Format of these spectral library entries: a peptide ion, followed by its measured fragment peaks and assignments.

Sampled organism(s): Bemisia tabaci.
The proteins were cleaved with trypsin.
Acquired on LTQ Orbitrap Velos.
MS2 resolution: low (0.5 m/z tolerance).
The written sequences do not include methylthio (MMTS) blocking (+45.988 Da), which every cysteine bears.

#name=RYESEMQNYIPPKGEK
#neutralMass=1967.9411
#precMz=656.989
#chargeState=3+
# Ion m/z	Int.	assignment
255.2	0.05
323.4	0.05
328.4	0.13	y6++
333.5	0.06
345.4	0.14
346.4	0.08
449.2	0.06	b3
509.4	0.13
510.4	0.09
511.4	0.10
519.9	0.29	b8++
523.4	0.08	y9++
527.2	0.61
528.2	0.17
536.1	0.05	b4
540.1	0.06
558.3	0.14	y5
559.4	0.05	y5 iso1
569.9	0.06
578.1	0.05
578.8	0.18
587.4	0.18	y10++
592.6	0.18
593.4	0.14
601.4	1.00	b9++
602.3	0.24
618.4	0.05
622.4	0.06
627.1	0.07
635.0	0.16
635.9	0.10
637.3	0.69	y6-H2O or a5
638.3	0.40
639.3	0.29
640.3	0.12
642.3	0.14
645.1	0.10
645.7	0.08
647.4	0.09
648.4	0.15
649.4	0.05
665.2	0.26	b5
666.3	0.09	b5 iso1
768.4	0.32	y7
769.4	0.19	y7 iso1
796.2	0.13	b6
797.2	0.07	b6 iso1
804.0	0.04
810.0	0.05	b13-H2O++
912.0	0.17	b15++
912.9	0.04
920.6	0.05
924.3	0.19	b7
925.3	0.07	b7 iso1
931.4	0.10	y8
932.4	0.05	y8 iso1
1038.3	0.23	b8
1039.2	0.11	b8 iso1
1045.4	0.09	y9
1201.3	0.27	b9
1202.3	0.15	b9 iso1
1203.4	0.09
1314.4	0.08	b10
1315.4	0.08	b10 iso1
Reliability: high

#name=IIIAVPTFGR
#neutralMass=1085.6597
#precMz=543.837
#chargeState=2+
# Ion m/z	Int.	assignment
185.2	0.01
199.2	0.07	a2
227.2	0.12	b2
284.4	0.02
295.3	0.01
298.4	0.02
340.6	0.07
383.6	0.03
397.4	0.11
410.9	0.01
411.5	0.11
430.9	0.13	y8++
458.3	0.01
461.4	0.01
480.3	0.02
482.4	0.04	a5
501.5	0.01
508.4	0.01
509.6	0.03
510.4	0.58	b5
511.4	0.01	b5 iso1
515.3	0.02
516.3	0.01
517.2	0.01
518.4	0.01
519.4	0.01
521.3	0.03
523.4	0.02
524.4	0.01
525.3	0.04
526.2	0.04
527.2	0.02
529.5	0.02
530.9	0.01
531.6	0.02
532.5	0.01
534.0	0.04
535.0	0.07	precursor-H2O++
577.3	1.00	y5
578.3	0.02	y5 iso1
603.9	0.01
607.4	0.01
643.4	0.01
669.5	0.01
676.4	0.25	y6
677.4	0.01	y6 iso1
701.0	0.02
707.6	0.01
715.1	0.01
747.4	0.24	y7
748.4	0.02	y7 iso1
787.5	0.01
860.4	0.61	y8
861.5	0.02	y8 iso1
900.5	0.02
901.5	0.01
Reliability: high